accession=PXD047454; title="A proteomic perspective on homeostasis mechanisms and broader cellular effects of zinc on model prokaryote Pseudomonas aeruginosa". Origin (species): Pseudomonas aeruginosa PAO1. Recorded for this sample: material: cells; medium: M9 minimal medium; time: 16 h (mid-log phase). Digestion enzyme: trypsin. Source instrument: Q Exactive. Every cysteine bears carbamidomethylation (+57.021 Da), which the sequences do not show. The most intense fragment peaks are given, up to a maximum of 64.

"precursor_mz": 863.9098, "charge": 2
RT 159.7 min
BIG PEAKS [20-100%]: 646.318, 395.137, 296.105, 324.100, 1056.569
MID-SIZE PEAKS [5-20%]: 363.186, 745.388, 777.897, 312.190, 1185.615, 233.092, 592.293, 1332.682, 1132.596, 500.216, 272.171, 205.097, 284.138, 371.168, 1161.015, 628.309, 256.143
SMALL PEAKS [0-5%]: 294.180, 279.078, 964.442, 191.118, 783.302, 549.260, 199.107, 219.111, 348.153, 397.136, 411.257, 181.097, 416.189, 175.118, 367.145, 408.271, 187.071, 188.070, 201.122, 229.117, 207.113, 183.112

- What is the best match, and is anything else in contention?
  1) CYAFEPTIVPWSEK | confident

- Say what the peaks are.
  181.097 (internal-PT-18) | 191.118 (internal-AF-28) | 199.107 (internal-PT) | 219.111 (internal-AF) | 256.143 (internal-PW-28) | 284.138 (internal-PW) | 294.180 (internal-PTI-18) | 296.105 (a2) | 312.190 (internal-PTI) | 324.100 (b2) | 348.153 (internal-AFE) | 363.186 (y3) | 367.145 (a3) | 371.168 (internal-PWS) | 395.137 (b3) | 411.257 (internal-PTIV) | 500.216 (internal-PWSE) | 549.260 (y4) | 628.309 (y5-18) | 646.318 (y5) | 745.388 (y6) | 1056.569 (y9) | 1185.615 (y10) | 1332.682 (y11)